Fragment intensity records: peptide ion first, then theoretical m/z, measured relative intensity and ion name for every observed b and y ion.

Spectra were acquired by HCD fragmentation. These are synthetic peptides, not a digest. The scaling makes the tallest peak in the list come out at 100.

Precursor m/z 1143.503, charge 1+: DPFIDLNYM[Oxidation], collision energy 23
166.053[2%] "y1", 329.117[19%] "y2", 360.155[19%] "b3", 443.159[19%] "y3", 473.239[26%] "b4", 556.244[24%] "y4", 588.266[40%] "b5", 671.271[40%] "y5", 701.350[100%] "b6", 784.355[18%] "y6",
815.393[77%] "b7", 931.423[8%] "y7", 978.457[93%] "b8", 1028.476[6%] "y8"

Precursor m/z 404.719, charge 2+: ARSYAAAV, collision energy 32
118.086[58%] "y1", 189.123[25%] "y2", 228.146[4%] "b2", 275.143[2%] "b5++", 315.178[3%] "b3", 478.241[8%] "b4", 549.278[46%] "b5", 581.293[2%] "y6", 620.315[100%] "b6", 691.352[45%] "b7"

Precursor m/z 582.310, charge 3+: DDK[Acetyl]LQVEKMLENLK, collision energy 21
147.113[2%] "y1", 231.061[13%] "b2", 374.240[2%] "y3", 401.167[30%] "b3", 438.255[10%] "y7++", 499.761[3%] "b8++", 502.776[10%] "y8++", 503.282[13%] "y4", 514.251[8%] "b4", 552.310[21%] "y9++",
565.282[2%] "b9++", 616.339[56%] "y10++", 621.824[2%] "b10++", 642.309[3%] "b5", 672.881[100%] "y11++", 686.345[2%] "b11++", 741.378[4%] "b6", 747.407[9%] "y6", 757.934[70%] "y12++", 815.448[4%] "y13++",
870.420[4%] "b7", 875.502[2%] "y7", 998.515[1%] "b8", 1129.556[2%] "b9"

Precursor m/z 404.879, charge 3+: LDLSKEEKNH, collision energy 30
156.077[51%] "y1", 229.118[32%] "b2", 270.120[16%] "y2", 392.701[23%] "y6++", 398.215[10%] "y3", 436.217[69%] "y7++", 492.759[58%] "y8++", 527.257[16%] "y4", 550.273[100%] "y9++", 656.300[26%] "y5",
784.395[11%] "y6", 871.427[15%] "y7"

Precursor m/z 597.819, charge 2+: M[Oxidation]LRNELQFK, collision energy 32
147.113[59%] "y1", 261.127[2%] "b2", 294.181[100%] "y2", 330.660[17%] "b5++", 387.202[13%] "b6++", 417.228[3%] "b3", 422.240[11%] "y3", 451.232[13%] "b7++", 467.759[2%] "y7++", 524.301[5%] "y8++",
524.766[3%] "b8++", 531.271[5%] "b4", 535.324[13%] "y4", 660.313[48%] "b5", 664.366[2%] "y5", 773.397[49%] "b6", 778.409[5%] "y6", 901.456[66%] "b7", 934.510[2%] "y7", 1048.524[16%] "b8"

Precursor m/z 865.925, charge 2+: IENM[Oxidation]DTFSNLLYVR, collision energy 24
175.119[40%] "y1", 243.134[23%] "b2", 274.187[46%] "y2", 357.177[23%] "b3", 437.251[100%] "y3", 504.212[19%] "b4", 550.335[46%] "y4", 619.239[18%] "b5", 663.419[18%] "y5", 687.840[7%] "y11++",
720.287[10%] "b6", 744.861[100%] "y12++", 777.462[27%] "y6", 809.383[14%] "y13++", 864.494[78%] "y7", 867.355[9%] "b7", 954.387[3%] "b8", 1011.562[58%] "y8", 1068.430[4%] "b9", 1112.610[36%] "y9",
1181.514[15%] "b10", 1227.637[48%] "y10", 1294.598[10%] "b11", 1374.672[15%] "y11", 1457.662[5%] "b12", 1488.715[14%] "y12", 1556.730[4%] "b13", 1617.758[2%] "y13"

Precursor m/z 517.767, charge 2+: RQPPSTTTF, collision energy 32
166.086[100%] "y1", 240.140[5%] "b4++", 267.134[81%] "y2", 283.656[9%] "b5++", 285.167[74%] "b2", 382.220[9%] "b3", 566.305[47%] "b5", 653.314[6%] "y6", 667.352[74%] "b6", 768.400[97%] "b7",
869.448[65%] "b8"

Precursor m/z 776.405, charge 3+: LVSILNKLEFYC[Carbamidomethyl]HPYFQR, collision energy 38
175.119[26%] "y1", 213.160[32%] "b2", 300.192[29%] "b3", 303.178[6%] "y2", 355.685[4%] "y5++", 413.276[4%] "b4", 450.246[11%] "y3", 504.229[2%] "y7++", 613.309[12%] "y4", 659.295[5%] "y9++",
710.362[100%] "y5", 723.817[4%] "y10++", 780.359[5%] "y11++", 844.406[6%] "y12++", 847.421[28%] "y6", 901.428[3%] "y13++", 1007.452[24%] "y7", 1170.515[18%] "y8", 1317.583[17%] "y9", 1446.626[24%] "y10",
1559.710[19%] "y11"

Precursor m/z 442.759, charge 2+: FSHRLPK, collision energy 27
147.113[6%] "y1", 235.108[14%] "b2", 244.166[44%] "y2", 321.180[11%] "b5++", 325.708[100%] "y5++", 357.250[8%] "y3", 369.224[95%] "y6++", 372.167[4%] "b3", 513.351[22%] "y4", 528.268[26%] "b4",
641.352[41%] "b5", 650.410[49%] "y5", 737.442[25%] "y6"